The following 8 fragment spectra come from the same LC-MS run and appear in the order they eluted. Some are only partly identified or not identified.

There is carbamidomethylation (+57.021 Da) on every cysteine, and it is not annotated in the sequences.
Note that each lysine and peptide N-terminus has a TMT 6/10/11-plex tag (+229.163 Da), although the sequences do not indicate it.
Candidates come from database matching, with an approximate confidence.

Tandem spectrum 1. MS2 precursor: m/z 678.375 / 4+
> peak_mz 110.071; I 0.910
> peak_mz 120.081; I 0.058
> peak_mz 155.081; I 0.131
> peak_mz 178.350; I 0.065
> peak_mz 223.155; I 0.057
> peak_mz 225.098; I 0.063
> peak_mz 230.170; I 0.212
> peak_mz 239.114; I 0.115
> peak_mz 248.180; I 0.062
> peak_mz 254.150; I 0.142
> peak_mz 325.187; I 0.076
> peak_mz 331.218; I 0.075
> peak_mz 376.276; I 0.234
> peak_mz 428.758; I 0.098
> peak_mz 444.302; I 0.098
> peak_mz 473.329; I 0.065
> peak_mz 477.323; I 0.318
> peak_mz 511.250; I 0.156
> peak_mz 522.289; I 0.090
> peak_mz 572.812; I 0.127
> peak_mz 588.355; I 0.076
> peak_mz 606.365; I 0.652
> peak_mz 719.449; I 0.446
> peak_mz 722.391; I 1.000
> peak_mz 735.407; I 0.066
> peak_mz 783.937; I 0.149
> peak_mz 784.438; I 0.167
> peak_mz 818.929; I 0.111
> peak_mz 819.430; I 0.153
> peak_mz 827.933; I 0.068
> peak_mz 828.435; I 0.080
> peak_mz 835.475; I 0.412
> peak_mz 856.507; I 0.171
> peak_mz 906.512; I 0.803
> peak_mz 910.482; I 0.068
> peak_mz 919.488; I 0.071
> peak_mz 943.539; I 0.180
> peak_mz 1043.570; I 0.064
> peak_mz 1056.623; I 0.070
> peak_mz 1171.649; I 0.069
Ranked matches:
1. TLYDIAHTPGVAADLSHIETK: firm
Modified residues: only the fixed ones
Specificity: one end was not made by the enzyme
Residues the ladder does not order: Y3-D4, G10-A13
Ions assigned:
- 376.276: y1
- 477.323: y2
- 606.365: y3
- 719.449: y4
- 856.507: y5
- 428.758: y5++
- 943.539: y6
- 1056.623: y7
- 1171.649: y8
- 735.407: y12++
- 783.937: y13++
- 331.218: b1
- 444.302: b2
- 722.391: b4
- 835.475: b5
- 906.512: b6
- 1043.570: b7
- 522.289: b7++
- 572.812: b8++
- 827.933: b14++
- 588.355: y3-H2O
- 818.929: b14-H2O++
- 155.081: int PG
- 225.098: int SH
- 239.114: int HT
- 254.150: int PGV
- 325.187: int PGVA
- 511.250: int PGVAAD
- 110.071: H immonium
- 230.170: whole tag
- 784.438: y13++ isotope
- 819.430: b14-H2O++ isotope
- 828.435: b14++ isotope

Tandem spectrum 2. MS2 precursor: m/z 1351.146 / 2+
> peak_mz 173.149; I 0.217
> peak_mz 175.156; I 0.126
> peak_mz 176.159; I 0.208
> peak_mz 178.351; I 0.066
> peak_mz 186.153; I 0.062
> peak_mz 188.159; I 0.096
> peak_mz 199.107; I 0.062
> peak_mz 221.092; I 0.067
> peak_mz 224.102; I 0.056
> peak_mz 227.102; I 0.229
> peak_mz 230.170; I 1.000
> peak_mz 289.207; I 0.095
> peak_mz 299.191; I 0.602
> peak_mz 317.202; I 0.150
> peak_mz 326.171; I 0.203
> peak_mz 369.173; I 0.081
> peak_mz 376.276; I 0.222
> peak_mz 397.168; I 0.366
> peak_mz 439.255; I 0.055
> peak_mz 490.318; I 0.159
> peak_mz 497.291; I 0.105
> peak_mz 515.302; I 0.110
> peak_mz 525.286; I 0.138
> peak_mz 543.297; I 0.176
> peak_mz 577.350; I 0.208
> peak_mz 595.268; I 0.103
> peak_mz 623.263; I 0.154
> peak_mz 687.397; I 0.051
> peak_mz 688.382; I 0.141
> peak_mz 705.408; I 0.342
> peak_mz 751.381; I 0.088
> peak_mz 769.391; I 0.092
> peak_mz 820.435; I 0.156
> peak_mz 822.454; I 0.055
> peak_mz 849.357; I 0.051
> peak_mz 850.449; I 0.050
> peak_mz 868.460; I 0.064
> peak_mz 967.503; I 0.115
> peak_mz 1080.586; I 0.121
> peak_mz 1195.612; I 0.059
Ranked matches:
1. S[+79.9663]PEPEVLSTQEDLFDQSNK: firm
Modified residues: phosphorylation on S1
Residues the ladder does not order: P2-E3, P4-E5, V6-E11
Ions assigned:
- 376.276: y1
- 490.318: y2
- 577.350: y3
- 705.408: y4
- 820.435: y5
- 967.503: y6
- 1080.586: y7
- 1195.612: y8
- 397.168: b1
- 623.263: b3
- 849.357: b5
- 687.397: y4-H2O
- 688.382: y4-NH3
- 525.286: b3-H3PO4
- 751.381: b5-H3PO4
- 850.449: b6-H3PO4
- 369.173: a1
- 595.268: a3
- 199.107: int PE-CO
- 227.102: int PE
- 326.171: int PEV
- 439.255: int PEVL
- 230.170: whole tag

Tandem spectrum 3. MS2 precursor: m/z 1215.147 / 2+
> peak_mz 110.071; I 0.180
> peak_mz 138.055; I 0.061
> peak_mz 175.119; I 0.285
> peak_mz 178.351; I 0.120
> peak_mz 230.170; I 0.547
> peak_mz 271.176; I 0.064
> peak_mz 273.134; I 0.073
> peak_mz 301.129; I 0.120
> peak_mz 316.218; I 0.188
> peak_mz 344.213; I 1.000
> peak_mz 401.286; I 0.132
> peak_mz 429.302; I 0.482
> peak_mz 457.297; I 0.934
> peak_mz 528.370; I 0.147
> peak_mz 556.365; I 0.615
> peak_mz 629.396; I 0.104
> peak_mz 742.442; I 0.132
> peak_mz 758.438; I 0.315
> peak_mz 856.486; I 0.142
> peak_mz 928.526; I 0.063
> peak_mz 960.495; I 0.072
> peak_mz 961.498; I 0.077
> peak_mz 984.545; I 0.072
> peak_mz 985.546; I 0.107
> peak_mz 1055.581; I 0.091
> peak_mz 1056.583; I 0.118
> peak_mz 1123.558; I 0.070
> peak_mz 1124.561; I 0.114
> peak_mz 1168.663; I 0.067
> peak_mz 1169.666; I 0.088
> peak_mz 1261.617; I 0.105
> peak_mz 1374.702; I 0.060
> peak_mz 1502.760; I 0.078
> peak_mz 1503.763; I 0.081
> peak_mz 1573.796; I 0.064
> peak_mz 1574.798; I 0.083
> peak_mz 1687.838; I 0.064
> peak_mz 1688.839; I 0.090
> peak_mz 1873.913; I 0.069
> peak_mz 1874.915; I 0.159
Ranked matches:
1. NLVWNAGALHYSDEVEIIR picked at isotope +1: firm
Modified residues: only the fixed ones
Residues the ladder does not order: A6-G7, S12-D13, V15-E16
Ions assigned:
- 175.119: y1
- 401.286: y3
- 629.396: y5
- 758.438: y6
- 960.495: y8
- 1123.558: y9
- 344.213: b1
- 457.297: b2
- 556.365: b3
- 742.442: b4
- 856.486: b5
- 984.545: b7
- 1055.581: b8
- 1168.663: b9
- 271.176: y2-NH3
- 316.218: a1
- 429.302: a2
- 528.370: a3
- 273.134: int WN-CO
- 301.129: int WN
- 110.071: H immonium
- 230.170: whole tag
- 961.498: y8 isotope
- 985.546: b7 isotope
- 1056.583: b8 isotope
- 1124.561: y9 isotope
- 1169.666: b9 isotope

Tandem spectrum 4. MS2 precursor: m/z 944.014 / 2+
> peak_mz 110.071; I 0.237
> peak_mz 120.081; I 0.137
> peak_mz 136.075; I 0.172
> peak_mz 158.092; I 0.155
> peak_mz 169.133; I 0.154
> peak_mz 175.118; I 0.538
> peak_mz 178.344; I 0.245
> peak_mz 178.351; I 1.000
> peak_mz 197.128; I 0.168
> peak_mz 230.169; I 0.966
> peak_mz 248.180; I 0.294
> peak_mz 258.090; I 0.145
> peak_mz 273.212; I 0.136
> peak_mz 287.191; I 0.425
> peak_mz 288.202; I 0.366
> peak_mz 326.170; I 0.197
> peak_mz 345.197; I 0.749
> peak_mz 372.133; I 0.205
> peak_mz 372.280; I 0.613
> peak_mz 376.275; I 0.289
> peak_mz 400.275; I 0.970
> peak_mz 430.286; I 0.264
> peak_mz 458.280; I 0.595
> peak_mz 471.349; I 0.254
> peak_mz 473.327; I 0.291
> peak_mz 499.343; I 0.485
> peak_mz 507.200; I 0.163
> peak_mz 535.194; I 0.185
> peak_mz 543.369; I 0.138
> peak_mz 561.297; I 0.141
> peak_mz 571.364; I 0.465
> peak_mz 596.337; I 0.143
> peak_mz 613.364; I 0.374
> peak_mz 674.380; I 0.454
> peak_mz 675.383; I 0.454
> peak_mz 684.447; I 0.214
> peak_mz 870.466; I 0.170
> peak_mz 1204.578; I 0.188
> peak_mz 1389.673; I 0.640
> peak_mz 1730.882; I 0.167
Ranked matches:
1. DLLLGPCVDLPTTSR picked at isotope +1: good
Modified residues: only the fixed ones
Residues the ladder does not order: G5-D9, P11-S14
Ions assigned:
- 175.118: y1
- 561.297: y5
- 674.380: y6
- 345.197: b1
- 458.280: b2
- 571.364: b3
- 684.447: b4
- 158.092: y1-NH3
- 870.466: y8-H2O
- 430.286: a2
- 543.369: a3
- 326.170: int DLP
- 230.169: whole tag
- 675.383: y6 isotope

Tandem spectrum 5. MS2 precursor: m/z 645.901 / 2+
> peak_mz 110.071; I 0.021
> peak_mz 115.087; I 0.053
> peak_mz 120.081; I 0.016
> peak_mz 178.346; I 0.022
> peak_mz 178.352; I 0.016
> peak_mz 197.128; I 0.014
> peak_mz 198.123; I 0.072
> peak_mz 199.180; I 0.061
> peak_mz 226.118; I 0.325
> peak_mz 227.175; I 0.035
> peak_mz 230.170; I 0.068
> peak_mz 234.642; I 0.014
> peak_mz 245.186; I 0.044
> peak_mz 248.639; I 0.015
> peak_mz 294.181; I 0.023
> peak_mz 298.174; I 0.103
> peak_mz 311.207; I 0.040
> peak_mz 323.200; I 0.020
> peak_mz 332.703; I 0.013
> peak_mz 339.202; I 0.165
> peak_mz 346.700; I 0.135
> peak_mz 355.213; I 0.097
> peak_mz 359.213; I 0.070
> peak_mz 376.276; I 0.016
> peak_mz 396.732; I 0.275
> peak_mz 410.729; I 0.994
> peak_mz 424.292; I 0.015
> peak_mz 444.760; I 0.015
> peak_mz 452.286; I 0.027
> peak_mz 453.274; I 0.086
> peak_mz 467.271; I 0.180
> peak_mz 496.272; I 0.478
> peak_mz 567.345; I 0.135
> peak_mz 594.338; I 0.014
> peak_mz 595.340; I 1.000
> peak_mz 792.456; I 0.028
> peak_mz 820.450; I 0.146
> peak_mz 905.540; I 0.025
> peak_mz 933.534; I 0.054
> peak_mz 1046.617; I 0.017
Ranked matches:
1. EHVPQLLLL: firm
Modified residues: only the fixed ones
Specificity: one end was not made by the enzyme
Residues the ladder does not order: none
Ions assigned:
- 245.186: y2
- 359.213: b1
- 496.272: b2
- 595.340: b3
- 346.700: b4++
- 820.450: b5
- 410.729: b5++
- 933.534: b6
- 467.271: b6++
- 1046.617: b7
- 227.175: y2-H2O
- 567.345: a3
- 792.456: a5
- 905.540: a6
- 197.128: int VP
- 198.123: int PQ-CO
- 226.118: int PQ
- 339.202: int PQL
- 452.286: int PQLL
- 110.071: H immonium
- 230.170: whole tag

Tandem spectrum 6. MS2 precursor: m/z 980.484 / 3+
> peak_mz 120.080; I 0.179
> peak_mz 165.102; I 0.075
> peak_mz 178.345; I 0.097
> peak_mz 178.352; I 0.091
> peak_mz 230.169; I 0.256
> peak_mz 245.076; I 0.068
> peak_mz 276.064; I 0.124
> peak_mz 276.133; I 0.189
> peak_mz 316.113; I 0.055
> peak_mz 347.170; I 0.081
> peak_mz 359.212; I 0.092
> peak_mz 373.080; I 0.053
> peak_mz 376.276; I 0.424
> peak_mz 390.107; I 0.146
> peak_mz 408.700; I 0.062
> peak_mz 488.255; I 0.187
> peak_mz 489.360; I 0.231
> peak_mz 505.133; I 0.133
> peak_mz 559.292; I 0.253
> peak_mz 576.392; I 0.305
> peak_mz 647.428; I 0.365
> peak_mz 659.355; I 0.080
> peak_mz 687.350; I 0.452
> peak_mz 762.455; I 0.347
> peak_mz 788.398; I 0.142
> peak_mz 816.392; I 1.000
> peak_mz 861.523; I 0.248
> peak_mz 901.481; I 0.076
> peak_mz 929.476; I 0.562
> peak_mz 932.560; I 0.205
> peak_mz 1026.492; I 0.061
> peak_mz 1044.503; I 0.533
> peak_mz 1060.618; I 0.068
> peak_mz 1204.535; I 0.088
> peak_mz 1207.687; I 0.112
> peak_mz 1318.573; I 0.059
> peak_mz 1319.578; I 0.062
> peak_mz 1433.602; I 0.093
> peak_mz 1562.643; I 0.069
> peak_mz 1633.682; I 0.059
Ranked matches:
1. EEAQEIDCNDEAVFQAVDASLK: firm
Modified residues: only the fixed ones
Specificity: one end was not made by the enzyme
Residues the ladder does not order: none
Ions assigned:
- 376.276: y1
- 489.360: y2
- 576.392: y3
- 647.428: y4
- 762.455: y5
- 861.523: y6
- 932.560: y7
- 1060.618: y8
- 1207.687: y9
- 359.212: b1
- 488.255: b2
- 559.292: b3
- 687.350: b4
- 816.392: b5
- 929.476: b6
- 1044.503: b7
- 1204.535: b8
- 1318.573: b9
- 1433.602: b10
- 1562.643: b11
- 1633.682: b12
- 1026.492: b7-H2O
- 659.355: a4
- 788.398: a5
- 901.481: a6
- 245.076: int DE
- 276.064: int DC
- 276.133: int FQ
- 316.113: int DEA
- 347.170: int FQA
- 390.107: int DCN
- 505.133: int DCND
- 120.080: F immonium
- 230.169: whole tag
- 1319.578: b9 isotope

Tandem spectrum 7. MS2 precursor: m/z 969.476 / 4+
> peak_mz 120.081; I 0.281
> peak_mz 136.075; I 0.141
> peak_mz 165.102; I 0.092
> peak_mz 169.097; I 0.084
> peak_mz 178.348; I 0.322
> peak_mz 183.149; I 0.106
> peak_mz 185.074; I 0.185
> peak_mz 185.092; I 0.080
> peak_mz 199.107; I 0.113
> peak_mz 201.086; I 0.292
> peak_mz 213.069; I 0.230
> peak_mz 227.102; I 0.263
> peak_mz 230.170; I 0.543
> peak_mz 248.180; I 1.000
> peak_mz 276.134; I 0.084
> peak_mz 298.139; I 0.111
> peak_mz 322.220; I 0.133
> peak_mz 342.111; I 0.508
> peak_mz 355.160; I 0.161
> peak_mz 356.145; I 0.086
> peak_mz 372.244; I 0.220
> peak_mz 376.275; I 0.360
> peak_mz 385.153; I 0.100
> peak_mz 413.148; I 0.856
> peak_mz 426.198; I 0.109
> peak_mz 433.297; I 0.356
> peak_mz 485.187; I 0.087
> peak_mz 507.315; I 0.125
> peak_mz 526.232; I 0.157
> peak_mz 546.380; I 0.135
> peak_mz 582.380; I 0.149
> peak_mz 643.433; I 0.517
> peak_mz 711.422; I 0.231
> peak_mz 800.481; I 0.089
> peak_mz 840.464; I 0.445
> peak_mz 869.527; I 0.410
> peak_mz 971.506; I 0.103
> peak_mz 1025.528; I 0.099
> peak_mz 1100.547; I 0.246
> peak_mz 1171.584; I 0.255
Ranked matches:
1. AAPLEEMEAPAADAIM[+15.9949]SPEEELDGYEPEPLGK picked at isotope +1: tentative
2. AAPLEEMEAP[+15.9949]AADAIMSPEEELDGYEPEPLGK picked at isotope +1: speculative
3. AAPLEEMEAPAADAIMSP[+15.9949]EEELDGYEPEPLGK picked at isotope +1: speculative
The fragments leave the site open.
Ions assigned, taking the likeliest candidate:
- 376.275: y1
- 433.297: y2
- 546.380: y3
- 643.433: y4
- 322.220: y4++
- 869.527: y6
- 372.244: b2
- 582.380: b4
- 711.422: b5
- 840.464: b6
- 971.506: b7
- 1100.547: b8
- 1171.584: b9
- 298.139: int EAP
- 355.160: int PAAD
- 356.145: int PEE
- 426.198: int PAADA
- 485.187: int PEEE
- 136.075: Y immonium
- 230.170: whole tag

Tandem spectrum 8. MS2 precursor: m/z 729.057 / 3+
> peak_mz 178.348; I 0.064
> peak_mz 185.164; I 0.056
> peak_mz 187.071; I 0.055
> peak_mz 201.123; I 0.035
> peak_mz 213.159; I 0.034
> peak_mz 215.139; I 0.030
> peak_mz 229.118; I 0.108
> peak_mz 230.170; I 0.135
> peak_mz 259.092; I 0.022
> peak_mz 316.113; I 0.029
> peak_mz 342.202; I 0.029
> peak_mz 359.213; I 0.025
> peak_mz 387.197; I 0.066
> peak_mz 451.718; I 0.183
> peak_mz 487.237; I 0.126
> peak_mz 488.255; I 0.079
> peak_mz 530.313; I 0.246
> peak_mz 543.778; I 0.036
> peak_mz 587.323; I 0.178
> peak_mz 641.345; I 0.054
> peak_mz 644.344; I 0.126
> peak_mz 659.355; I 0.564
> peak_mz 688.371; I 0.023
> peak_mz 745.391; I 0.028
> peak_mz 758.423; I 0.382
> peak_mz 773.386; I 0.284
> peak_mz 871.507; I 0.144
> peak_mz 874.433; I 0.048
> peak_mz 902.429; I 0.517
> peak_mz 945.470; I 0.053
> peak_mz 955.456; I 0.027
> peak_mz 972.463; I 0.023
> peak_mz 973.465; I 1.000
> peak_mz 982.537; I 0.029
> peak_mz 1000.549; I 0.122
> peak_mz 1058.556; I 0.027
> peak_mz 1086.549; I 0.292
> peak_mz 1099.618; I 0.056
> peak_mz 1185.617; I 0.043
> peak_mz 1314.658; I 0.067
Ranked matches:
1. EEVGEEAIVELVEN[-17.0265]GK: fair
Ions assigned:
- 530.313: y3
- 659.355: y4
- 758.423: y5
- 871.507: y6
- 1000.549: y7
- 1099.618: y8
- 359.213: b1
- 488.255: b2
- 587.323: b3
- 644.344: b4
- 773.386: b5
- 902.429: b6
- 973.465: b7
- 1086.549: b8
- 1185.617: b9
- 1314.658: b10
- 641.345: y4-H2O
- 982.537: y7-H2O
- 955.456: b7-H2O
- 745.391: a5
- 874.433: a6
- 945.470: a7
- 1058.556: a8
- 185.164: int IV-CO
- 187.071: int GE
- 201.123: int EV-CO
- 213.159: int IV
- 229.118: int EV
- 259.092: int EE
- 316.113: int GEE
- 342.202: int IVE
- 230.170: whole tag

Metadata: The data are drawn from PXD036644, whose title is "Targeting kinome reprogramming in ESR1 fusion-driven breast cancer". Organisms in this study: Homo sapiens and Mus musculus. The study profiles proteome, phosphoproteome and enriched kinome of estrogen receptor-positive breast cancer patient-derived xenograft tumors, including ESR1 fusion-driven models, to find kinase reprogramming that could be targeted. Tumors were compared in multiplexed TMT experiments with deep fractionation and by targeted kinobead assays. Sample details: material: patient-derived xenograft tumor; clinical group: ER-positive breast cancer; fraction: 05. Proteolysis: trypsin. These are HCD spectra acquired on LTQ Orbitrap.